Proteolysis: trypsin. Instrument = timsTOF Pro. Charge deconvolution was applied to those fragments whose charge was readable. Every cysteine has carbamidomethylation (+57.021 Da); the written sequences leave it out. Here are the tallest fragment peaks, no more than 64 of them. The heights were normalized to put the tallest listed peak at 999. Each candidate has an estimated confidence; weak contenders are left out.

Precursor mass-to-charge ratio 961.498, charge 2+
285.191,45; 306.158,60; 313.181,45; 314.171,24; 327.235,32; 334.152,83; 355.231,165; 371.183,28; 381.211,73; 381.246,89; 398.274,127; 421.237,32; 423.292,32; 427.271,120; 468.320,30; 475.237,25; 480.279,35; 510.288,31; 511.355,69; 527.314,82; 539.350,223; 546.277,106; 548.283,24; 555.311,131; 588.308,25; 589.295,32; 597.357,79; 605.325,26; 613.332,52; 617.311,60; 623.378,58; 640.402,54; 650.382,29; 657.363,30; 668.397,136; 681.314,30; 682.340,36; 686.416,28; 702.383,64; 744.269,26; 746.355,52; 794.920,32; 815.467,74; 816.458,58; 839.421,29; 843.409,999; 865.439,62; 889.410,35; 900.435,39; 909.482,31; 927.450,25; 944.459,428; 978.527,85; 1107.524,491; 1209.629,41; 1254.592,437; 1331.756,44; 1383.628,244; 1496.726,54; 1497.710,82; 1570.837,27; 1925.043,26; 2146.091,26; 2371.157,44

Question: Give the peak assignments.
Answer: 314.171 (int ALE), 355.231 (b4), 475.237 (y3), 511.355 (a6), 539.350 (b6), 546.277 (y4), 617.311 (y5), 640.402 (a7), 650.382 (b7-H2O), 668.397 (b7), 746.355 (y6), 815.467 (b8), 843.409 (y7), 927.450 (y8-NH3), 944.459 (y8), 978.527 (b9), 1107.524 (y9), 1254.592 (y10), 1383.628 (y11), 1496.726 (y12)

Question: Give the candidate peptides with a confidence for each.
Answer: AGLLALEFYTPEAANWR 99%